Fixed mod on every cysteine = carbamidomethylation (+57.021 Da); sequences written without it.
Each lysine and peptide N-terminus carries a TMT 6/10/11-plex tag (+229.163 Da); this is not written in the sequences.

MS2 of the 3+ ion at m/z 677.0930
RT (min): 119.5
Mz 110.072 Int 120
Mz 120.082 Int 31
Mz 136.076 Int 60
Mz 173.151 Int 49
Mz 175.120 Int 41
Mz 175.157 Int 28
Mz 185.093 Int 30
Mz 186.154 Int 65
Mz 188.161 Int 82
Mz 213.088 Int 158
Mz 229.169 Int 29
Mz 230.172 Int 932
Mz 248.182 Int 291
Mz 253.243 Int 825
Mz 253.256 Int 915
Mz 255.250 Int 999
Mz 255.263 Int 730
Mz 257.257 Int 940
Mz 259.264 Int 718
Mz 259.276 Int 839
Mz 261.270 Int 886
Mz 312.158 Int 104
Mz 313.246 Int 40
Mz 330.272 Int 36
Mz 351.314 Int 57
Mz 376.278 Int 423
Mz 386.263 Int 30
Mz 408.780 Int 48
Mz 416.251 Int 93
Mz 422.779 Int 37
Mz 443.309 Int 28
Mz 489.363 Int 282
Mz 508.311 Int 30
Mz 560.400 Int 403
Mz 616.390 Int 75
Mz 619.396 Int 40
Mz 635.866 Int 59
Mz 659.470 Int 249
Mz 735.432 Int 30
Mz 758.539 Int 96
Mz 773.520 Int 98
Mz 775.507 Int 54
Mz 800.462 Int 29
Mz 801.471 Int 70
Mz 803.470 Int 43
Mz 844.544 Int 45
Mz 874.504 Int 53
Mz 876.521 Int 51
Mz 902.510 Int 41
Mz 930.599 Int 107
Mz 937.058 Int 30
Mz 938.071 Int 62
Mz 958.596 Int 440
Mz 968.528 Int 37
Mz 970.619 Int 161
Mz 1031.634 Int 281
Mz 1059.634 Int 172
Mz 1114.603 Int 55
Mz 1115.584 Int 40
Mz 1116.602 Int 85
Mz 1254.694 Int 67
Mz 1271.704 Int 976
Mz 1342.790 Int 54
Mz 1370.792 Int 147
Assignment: WKANTPDVVALK, 99%
Mods: only the fixed ones
Theoretical neutral mass: 2028.2340 Da
Precursor error: +11.4 ppm
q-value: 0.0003
Protein match: Cytochrome c oxidase subunit 4 (G5D8W4)
Residues the ladder does not order: P6-D7
Marked peaks: [(376.28, "y1"), (489.36, "y2"), (560.40, "y3"), (659.47, "y4"), (758.54, "y5"), (970.62, "y7"), (416.25, "b1"), (773.52, "b2"), (844.54, "b3"), (422.78, "b3++"), (958.60, "b4"), (1059.63, "b5"), (1370.79, "b8"), (735.43, "b9++"), (1254.69, "b7-NH3"), (930.60, "a4"), (1342.79, "a8"), (312.16, "int PDV"), (230.17, "cleaved tag")]

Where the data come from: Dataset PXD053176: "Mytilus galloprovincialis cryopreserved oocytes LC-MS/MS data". The analysed material came from Mytilus galloprovincialis. The sample: material: oocytes; multiplexed conditions: seawater control, DMSO 1.5 M, ethylene glycol 1.5 M, each cryoprotectant with flash freezing or monitored slow freezing; fraction: 8. Cleaved with trypsin. The mass spectrometer was LTQ Orbitrap Elite.